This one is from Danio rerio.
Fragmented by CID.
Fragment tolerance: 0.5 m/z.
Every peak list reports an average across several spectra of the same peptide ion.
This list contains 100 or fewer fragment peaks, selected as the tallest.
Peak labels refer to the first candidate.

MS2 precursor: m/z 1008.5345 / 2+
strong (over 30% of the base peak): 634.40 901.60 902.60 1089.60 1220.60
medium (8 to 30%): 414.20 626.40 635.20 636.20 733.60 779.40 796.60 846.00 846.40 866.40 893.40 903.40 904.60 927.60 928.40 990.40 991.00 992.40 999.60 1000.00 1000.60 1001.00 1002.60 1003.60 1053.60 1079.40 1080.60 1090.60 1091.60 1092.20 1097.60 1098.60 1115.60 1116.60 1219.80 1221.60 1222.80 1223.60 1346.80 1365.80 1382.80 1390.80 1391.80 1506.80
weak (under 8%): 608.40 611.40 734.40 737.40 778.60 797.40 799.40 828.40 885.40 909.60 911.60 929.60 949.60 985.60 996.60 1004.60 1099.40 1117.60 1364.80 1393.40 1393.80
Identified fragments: 634.40 is y5, 733.60 is y6 +V, 901.60 is y8 +PA, 1002.60 is y9 +T, 1089.60 is y10 +S, 1220.60 is y11 +M, 1390.80 is y13 +GI, 846.00 is y16++ +GQD, 626.40 is b6, 796.60 is b8 +GI, 927.60 is b9 +M, 1115.60 is b11 +ST, 1382.80 is b14 +PAV, 985.60 is y9-NH3, 608.40 is b6-H2O, 778.60 is b8-H2O, 779.40 is b8-NH3, 909.60 is b9-H2O, 996.60 is b10-H2O, 1097.60 is b11-H2O, 1098.60 is b11-NH3, 1364.80 is b14-H2O, 1365.80 is b14-NH3, 999.60 is precursor-H2O++, 797.40 is b8 13C, 902.60 is y8 13C, 1003.60 is y9 13C, 1090.60 is y10 13C, 1099.40 is b11-NH3 13C, 1116.60 is b11 13C, 1221.60 is y11 13C, 1391.80 is y13 13C
Top candidate: LVIGQDGIMSTPAVSC[+57.0215]VIR
Probability: 0.99
PTMs: carbamidomethylation on C16 | Formula: C86H150N24O27S2 | Calculated mass: 2015.0544 Da | Order taken from the database: L1-I3, G4-D6, G7-I8, P12-A13, S15-R19